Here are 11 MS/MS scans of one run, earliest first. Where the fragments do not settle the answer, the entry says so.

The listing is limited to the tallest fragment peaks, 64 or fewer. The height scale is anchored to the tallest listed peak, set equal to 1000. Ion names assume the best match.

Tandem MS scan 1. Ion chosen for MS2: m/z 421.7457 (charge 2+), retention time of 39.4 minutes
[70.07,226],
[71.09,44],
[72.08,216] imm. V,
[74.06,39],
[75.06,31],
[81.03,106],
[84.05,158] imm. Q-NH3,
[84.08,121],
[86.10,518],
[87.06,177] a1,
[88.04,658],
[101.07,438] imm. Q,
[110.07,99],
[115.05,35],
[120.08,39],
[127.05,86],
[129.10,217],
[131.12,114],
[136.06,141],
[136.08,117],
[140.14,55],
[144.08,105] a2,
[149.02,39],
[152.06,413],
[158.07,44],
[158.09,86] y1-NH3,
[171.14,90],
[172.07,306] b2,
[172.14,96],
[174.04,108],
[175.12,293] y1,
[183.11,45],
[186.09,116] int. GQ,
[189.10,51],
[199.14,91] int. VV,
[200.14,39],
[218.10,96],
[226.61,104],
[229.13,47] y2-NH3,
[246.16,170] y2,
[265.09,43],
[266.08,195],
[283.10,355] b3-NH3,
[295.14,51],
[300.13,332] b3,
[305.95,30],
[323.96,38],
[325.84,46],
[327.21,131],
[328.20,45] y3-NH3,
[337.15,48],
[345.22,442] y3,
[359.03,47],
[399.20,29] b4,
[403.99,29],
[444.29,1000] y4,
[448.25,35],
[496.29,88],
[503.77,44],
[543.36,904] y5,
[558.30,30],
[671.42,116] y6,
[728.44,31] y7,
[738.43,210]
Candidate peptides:
* NGQVVVAR, probability 99%
Chemical formula: C35H63N13O11 | Share of listed intensity explained: 53% | Neutral mass: 841.477 Da

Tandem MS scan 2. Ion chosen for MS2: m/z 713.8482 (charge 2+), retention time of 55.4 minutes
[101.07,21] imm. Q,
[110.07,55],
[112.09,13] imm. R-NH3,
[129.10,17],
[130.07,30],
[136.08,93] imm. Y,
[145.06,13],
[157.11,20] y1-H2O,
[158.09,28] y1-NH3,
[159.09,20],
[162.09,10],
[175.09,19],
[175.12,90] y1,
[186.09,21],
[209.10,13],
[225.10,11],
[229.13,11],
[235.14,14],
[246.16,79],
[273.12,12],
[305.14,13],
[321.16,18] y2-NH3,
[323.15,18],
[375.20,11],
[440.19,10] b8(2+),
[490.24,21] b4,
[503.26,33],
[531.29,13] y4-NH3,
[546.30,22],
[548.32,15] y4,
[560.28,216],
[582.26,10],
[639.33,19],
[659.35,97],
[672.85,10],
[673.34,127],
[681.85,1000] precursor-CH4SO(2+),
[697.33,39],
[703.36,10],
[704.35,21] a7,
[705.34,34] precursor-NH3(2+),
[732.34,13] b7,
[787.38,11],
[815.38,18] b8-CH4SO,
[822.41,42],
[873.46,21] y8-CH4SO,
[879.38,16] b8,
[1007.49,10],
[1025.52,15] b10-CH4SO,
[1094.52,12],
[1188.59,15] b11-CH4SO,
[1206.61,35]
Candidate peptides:
* RGFEGGQM[Oxidation]PLYR, probability 90%
Chemical formula: C62H95N19O18S | Share of listed intensity explained: 58% | Neutral mass: 1425.682 Da

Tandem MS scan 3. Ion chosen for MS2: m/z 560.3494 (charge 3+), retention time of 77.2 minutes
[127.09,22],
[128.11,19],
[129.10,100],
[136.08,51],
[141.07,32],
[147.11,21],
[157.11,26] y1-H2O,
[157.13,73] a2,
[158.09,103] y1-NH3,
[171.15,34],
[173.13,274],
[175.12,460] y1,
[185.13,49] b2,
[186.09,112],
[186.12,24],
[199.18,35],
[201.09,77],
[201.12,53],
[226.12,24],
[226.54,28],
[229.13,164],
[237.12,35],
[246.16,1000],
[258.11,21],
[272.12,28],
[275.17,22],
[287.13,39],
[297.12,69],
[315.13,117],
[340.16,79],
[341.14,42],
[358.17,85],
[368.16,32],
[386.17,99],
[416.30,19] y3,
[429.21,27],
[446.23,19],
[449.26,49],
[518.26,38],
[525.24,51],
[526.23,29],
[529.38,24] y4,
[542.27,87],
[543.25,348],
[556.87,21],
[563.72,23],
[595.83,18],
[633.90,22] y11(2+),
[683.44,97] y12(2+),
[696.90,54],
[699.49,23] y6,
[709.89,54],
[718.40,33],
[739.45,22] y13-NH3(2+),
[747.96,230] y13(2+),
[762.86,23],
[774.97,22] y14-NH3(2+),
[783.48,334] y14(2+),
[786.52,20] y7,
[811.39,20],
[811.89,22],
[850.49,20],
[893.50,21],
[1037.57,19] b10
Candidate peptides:
* IAEVRPQVSGIILKR, probability 99%
Chemical formula: C75H135N23O20 | Share of listed intensity explained: 29% | Neutral mass: 1678.026 Da

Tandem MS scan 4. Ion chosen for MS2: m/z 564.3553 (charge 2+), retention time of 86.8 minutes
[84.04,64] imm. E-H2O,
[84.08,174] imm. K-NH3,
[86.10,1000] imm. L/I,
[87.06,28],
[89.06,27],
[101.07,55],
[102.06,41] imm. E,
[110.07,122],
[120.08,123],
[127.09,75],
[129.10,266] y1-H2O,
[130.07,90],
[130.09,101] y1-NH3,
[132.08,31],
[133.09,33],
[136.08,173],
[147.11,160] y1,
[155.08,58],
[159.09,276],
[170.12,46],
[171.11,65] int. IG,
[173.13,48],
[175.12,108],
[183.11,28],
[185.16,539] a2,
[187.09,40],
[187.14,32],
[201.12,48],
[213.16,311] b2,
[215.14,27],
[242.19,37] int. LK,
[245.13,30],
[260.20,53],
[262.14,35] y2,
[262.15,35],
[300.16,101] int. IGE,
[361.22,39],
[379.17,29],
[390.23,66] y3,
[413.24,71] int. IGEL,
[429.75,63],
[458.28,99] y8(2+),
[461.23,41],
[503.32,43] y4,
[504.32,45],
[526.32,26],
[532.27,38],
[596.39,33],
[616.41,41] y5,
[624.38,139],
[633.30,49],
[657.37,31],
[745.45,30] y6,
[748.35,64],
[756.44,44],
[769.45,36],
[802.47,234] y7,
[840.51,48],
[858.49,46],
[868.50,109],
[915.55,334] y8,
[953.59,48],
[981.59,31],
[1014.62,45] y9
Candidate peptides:
* IVIGELLKDK, probability 99%
Chemical formula: C52H94N12O15 | Share of listed intensity explained: 60% | Neutral mass: 1126.696 Da
Probably mixed in: GPIKFNVWDTAGQEK (3+, m/z 563.96): b2 155.08, y4 461.23, y5 532.27, b6 657.37, y7 748.35, b7 756.44

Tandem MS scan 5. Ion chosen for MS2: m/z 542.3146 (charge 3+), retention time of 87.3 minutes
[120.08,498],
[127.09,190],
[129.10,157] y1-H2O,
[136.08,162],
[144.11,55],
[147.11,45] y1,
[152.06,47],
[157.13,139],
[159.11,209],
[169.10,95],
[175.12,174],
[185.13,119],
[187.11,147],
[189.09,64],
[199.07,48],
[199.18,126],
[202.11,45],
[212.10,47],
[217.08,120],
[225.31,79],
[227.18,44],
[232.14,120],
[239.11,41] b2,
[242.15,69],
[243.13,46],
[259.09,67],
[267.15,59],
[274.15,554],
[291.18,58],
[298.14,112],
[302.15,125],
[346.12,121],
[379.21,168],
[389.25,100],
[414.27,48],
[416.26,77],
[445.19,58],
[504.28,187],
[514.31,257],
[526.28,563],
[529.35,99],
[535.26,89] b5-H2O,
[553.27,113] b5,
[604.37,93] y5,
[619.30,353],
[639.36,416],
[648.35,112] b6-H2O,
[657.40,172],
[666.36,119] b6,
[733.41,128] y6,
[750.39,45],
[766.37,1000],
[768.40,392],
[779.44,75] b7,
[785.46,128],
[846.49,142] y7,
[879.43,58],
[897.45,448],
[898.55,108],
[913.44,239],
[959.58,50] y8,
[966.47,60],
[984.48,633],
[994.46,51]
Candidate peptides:
* HTVQSLIIESLKEK, probability 90%
Chemical formula: C72H125N19O23 | Share of listed intensity explained: 11% | Neutral mass: 1623.922 Da

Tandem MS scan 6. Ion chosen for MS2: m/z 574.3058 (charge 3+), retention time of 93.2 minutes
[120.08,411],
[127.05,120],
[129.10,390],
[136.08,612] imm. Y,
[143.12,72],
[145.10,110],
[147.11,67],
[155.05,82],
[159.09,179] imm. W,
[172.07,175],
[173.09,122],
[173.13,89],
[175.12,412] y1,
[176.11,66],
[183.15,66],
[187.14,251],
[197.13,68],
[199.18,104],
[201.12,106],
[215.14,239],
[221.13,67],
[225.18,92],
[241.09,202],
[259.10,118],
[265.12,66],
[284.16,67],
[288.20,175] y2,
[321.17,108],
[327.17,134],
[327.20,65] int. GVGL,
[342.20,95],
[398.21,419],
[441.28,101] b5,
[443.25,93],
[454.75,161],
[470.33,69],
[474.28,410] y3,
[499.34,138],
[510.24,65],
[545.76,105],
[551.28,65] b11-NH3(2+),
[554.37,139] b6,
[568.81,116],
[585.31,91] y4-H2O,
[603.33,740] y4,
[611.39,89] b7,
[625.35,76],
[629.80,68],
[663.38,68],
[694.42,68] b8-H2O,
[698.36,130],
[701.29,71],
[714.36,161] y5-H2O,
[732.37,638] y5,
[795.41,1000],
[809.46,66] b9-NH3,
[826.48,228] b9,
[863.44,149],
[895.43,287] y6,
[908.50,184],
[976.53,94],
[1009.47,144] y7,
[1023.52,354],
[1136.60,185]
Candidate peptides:
* KVGVGLGTNYEEWLR, probability 99%
Chemical formula: C78H121N21O23 | Share of listed intensity explained: 40% | Neutral mass: 1719.896 Da

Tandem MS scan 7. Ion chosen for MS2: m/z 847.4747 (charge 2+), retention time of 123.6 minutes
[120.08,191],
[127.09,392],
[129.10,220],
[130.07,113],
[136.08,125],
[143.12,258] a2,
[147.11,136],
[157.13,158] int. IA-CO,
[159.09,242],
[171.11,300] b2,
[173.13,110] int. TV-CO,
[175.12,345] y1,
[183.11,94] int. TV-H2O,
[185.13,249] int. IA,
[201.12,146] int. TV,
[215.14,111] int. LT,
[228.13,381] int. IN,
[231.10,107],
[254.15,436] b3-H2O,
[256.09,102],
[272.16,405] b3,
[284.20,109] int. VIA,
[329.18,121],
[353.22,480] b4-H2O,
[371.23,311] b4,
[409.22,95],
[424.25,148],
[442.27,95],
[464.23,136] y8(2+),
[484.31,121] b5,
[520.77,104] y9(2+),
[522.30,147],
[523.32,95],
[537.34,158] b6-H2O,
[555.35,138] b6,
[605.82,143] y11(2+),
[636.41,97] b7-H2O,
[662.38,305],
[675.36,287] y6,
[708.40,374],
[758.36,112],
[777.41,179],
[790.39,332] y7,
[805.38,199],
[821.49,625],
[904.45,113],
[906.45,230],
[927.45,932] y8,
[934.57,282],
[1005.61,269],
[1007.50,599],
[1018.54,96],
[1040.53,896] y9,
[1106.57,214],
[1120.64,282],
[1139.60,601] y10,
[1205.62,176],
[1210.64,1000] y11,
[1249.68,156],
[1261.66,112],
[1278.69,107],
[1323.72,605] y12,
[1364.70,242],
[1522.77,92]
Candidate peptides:
* GLTVIAVLHDINMAAR, probability 99%
Chemical formula: C74H128N22O21S | Share of listed intensity explained: 57% | Neutral mass: 1692.935 Da

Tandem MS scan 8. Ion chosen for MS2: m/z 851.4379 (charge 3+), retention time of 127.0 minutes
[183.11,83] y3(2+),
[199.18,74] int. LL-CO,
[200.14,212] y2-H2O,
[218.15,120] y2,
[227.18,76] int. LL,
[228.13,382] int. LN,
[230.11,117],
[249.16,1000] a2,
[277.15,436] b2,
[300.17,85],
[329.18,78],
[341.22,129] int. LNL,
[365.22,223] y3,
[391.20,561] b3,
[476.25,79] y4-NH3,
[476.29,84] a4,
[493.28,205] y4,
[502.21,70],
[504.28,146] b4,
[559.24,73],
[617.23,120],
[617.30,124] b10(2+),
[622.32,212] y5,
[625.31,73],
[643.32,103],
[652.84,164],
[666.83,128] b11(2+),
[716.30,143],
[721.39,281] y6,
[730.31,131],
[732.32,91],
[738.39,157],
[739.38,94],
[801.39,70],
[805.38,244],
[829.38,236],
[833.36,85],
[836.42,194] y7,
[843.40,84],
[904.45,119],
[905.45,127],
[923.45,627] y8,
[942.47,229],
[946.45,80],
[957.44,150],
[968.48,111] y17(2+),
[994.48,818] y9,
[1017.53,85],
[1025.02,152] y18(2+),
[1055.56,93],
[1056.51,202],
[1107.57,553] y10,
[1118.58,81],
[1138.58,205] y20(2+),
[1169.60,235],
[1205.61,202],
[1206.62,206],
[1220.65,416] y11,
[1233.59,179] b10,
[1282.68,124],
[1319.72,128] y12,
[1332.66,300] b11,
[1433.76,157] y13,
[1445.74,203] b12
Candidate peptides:
* YLNLLDYSHNVLLASDVEQFAK, probability 99%
Chemical formula: C117H178N28O36 | Share of listed intensity explained: 67% | Neutral mass: 2551.292 Da

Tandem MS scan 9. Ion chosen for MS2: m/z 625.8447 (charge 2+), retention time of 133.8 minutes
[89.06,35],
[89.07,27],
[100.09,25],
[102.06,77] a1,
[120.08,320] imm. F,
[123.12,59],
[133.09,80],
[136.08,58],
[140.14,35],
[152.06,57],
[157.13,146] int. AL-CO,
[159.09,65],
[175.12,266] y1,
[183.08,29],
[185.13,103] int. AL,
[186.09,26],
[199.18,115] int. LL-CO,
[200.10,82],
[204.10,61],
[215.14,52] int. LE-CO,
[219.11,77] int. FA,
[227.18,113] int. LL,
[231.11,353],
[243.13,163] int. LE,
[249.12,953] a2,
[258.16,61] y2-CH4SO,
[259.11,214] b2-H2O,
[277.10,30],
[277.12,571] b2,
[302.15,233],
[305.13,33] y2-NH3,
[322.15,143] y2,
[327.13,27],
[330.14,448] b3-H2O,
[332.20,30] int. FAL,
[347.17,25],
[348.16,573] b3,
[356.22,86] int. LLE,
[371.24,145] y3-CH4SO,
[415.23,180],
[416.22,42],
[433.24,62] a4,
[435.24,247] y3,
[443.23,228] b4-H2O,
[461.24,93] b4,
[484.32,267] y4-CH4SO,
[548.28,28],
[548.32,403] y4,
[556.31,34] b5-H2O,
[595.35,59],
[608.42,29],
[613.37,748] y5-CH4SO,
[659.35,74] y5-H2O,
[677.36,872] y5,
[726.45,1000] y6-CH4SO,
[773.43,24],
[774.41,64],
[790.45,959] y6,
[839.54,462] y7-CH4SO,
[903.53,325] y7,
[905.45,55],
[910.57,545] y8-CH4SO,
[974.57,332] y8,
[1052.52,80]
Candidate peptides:
* EFALLELLM[Oxidation]R, probability 99%
Chemical formula: C57H95N13O16S | Share of listed intensity explained: 86% | Neutral mass: 1249.675 Da

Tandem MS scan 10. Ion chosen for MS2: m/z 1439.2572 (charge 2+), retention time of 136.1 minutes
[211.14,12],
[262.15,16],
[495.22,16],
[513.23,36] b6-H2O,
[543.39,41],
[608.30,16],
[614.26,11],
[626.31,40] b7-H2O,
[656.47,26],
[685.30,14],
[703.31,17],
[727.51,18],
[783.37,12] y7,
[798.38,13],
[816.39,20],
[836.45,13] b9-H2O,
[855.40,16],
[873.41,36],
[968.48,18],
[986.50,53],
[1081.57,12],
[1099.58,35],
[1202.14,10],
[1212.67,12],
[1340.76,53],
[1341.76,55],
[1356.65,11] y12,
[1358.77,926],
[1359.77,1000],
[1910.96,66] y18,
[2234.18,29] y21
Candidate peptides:
* AATEGTIPLIPGISTVSELMLGMDYGLK, probability 60%
Neutral mass: 2876.500 Da

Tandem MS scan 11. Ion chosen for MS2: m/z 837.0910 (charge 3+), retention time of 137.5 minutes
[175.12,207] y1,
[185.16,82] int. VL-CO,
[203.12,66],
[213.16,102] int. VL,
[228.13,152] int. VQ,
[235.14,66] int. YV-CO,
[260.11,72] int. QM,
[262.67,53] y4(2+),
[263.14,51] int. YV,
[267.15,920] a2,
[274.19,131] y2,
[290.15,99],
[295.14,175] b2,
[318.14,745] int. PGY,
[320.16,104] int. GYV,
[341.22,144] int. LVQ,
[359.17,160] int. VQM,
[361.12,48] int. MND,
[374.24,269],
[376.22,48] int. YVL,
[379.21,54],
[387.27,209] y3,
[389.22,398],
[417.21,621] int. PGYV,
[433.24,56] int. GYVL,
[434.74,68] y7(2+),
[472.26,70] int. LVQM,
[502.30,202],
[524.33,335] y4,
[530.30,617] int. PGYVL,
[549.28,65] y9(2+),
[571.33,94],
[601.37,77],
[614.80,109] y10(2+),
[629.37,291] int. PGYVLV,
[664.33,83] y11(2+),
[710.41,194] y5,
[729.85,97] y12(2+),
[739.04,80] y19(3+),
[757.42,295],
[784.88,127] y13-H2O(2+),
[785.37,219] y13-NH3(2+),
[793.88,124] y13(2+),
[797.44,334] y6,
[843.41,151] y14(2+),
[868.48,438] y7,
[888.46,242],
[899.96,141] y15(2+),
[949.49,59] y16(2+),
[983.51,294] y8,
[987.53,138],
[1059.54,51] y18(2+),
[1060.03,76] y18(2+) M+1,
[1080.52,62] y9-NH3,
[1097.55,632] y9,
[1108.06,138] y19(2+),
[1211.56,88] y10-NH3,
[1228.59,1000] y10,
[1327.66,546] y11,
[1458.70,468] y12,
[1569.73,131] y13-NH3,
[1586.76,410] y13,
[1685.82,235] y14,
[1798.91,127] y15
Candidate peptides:
* FFPGYVLVQMVMNDASWHLVR, probability 99%
Chemical formula: C118H173N29O28S2 | Share of listed intensity explained: 86% | Neutral mass: 2508.251 Da

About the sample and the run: Digestion of the proteins employed trypsin. Acquisition details: instrument Q Exactive HF, fragmentation HCD.